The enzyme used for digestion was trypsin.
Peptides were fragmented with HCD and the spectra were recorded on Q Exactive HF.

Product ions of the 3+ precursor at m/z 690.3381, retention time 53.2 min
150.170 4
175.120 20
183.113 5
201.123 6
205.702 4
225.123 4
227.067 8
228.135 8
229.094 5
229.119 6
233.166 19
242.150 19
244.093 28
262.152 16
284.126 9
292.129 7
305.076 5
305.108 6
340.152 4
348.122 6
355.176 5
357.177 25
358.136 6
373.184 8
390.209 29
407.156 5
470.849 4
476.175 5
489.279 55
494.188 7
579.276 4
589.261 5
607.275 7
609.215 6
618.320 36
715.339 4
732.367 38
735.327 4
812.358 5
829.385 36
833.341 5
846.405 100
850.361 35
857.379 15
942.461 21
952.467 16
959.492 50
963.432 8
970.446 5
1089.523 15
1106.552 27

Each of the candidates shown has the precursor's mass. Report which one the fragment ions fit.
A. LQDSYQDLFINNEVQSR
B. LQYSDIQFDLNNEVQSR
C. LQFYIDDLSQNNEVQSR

Candidate A. For the b and y ions, the match counts are 15 for A, 10 for B and 8 for C.

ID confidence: 99%
Interpreted peaks: y1 +R at 175.120; y2 +S at 262.152; y3 +Q at 390.209; y4 +V at 489.279; y5 +E at 618.320; y6 +N at 732.367; y7 +N at 846.405; y8 +I at 959.492; y9 +F at 1106.552; b2 +LQ at 242.150; b3 +D at 357.177; b5 +SY at 607.275; b6 +Q at 735.327; b7 +D at 850.361; b8 +L at 963.432; y3-NH3 at 373.184; y6-NH3 at 715.339; y7-NH3 at 829.385; y8-NH3 at 942.461; y9-NH3 at 1089.523; b2-NH3 at 225.123; b3-NH3 at 340.152; b5-H2O at 589.261; b7-NH3 at 833.341; a5 at 579.276; internal DL-CO at 201.123; internal IN at 228.135; internal NN at 229.094; internal DL at 229.119; internal QD at 244.093; internal YQ at 292.129; internal NNE at 358.136; internal YQD at 407.156; internal QDSY at 494.188